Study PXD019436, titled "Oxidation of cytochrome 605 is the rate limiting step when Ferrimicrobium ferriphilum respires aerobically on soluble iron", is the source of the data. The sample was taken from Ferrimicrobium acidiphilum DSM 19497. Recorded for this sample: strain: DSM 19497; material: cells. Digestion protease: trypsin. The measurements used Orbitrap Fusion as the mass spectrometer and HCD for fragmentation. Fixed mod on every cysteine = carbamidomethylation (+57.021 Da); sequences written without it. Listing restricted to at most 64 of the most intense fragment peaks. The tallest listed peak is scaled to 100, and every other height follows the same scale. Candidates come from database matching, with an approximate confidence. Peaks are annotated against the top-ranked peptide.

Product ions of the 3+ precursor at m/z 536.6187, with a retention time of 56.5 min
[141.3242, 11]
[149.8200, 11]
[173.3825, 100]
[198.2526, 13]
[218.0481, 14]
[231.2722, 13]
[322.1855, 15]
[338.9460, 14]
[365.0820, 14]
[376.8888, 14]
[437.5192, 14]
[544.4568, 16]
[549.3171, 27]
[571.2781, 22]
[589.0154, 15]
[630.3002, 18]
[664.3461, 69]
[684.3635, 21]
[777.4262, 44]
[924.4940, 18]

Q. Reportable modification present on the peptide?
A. No modifications to list.

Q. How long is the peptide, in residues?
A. It contains 13 residues.

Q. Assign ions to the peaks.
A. 322.19: y2, 549.32: y4, 571.28: b5, 664.35: y5, 684.36: b6, 777.43: y6, 924.49: y7

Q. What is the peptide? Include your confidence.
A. DQDVLLFIDNIFR - 99%